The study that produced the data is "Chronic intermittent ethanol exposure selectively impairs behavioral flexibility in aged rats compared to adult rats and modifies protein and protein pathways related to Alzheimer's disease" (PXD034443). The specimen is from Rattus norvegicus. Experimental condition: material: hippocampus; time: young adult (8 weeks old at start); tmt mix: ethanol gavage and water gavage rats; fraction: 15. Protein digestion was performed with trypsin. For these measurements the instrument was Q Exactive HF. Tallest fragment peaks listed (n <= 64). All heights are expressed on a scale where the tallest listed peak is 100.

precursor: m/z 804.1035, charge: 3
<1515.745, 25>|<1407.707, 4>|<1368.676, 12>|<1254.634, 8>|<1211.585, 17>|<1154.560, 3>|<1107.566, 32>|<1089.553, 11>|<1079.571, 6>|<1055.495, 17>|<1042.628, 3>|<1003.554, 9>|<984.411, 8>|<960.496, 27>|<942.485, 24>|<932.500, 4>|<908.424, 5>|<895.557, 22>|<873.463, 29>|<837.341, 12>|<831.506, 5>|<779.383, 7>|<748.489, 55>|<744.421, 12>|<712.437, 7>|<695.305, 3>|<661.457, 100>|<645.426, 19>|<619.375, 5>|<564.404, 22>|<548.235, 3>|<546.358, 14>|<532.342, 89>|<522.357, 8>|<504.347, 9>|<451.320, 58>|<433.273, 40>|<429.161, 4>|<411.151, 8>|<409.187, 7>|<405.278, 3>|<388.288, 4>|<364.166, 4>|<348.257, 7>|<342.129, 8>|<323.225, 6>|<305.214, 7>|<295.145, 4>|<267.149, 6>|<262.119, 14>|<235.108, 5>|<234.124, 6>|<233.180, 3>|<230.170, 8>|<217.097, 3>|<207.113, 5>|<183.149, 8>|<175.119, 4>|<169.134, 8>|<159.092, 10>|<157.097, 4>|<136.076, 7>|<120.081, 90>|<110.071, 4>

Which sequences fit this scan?
  [TMTpro]-QVPN[Deamidated]ESFFNFFSPLK[TMTpro] (95%)

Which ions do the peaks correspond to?
mz,ion
120.081,F immonium
207.113,int SF-CO
217.097,int SF-H2O
234.124,int FN-CO
235.108,int SF
262.119,int FN
267.149,int FF-CO
295.145,int FF
305.214,intact tag
342.129,int PN[Deamidated]E
405.278,a1
409.187,int FFN
429.161,int PN[Deamidated]ES
433.273,b1
451.320,y1
504.347,a2
532.342,b2
564.404,y2
661.457,y3
744.421,b4
748.489,y4
873.463,b5
895.557,y5
932.500,a6
942.485,b6-H2O
960.496,b6
1042.628,y6
1079.571,a7
1089.553,b7-H2O
1107.566,b7
1254.634,b8
1368.676,b9
1515.745,b10

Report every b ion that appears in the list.
b1, b2, b4, b5, b6, b7, b8, b9 and b10.